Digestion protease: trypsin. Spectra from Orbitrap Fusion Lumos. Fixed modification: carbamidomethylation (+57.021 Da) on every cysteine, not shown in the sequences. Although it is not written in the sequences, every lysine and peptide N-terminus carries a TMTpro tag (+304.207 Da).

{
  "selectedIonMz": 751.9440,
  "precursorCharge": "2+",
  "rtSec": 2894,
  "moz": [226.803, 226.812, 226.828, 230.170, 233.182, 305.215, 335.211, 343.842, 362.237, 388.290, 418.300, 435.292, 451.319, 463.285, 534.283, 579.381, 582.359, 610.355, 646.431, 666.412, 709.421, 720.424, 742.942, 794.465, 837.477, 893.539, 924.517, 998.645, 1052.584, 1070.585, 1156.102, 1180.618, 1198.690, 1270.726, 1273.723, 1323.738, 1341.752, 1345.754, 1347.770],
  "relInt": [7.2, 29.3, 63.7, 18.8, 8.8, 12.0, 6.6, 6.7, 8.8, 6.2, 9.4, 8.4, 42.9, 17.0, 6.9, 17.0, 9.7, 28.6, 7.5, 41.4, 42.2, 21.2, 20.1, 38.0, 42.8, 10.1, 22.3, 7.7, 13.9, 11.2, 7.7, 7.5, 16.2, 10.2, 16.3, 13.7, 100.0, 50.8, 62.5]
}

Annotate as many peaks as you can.
* 451.319 = y1
* 579.381 = y2
* 666.412 = y3
* 794.465 = y4
* 893.539 = y5
* 362.237 = b1
* 463.285 = b2
* 610.355 = b3
* 709.421 = b4
* 837.477 = b5
* 924.517 = b6
* 1052.584 = b7
* 435.292 = a2
* 582.359 = a3
* 742.942 = prec-H2O++
* 305.215 = cleaved tag

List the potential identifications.
GTFVQSQK (confidence 0.99)

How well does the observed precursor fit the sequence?
Using the theoretical m/z of 751.9448, one obtains an error of -1.0 ppm.

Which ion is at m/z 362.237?
It is b1 at m/z 362.237: the first residue (G), charge 1+.

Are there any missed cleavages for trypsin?
Zero missed sites.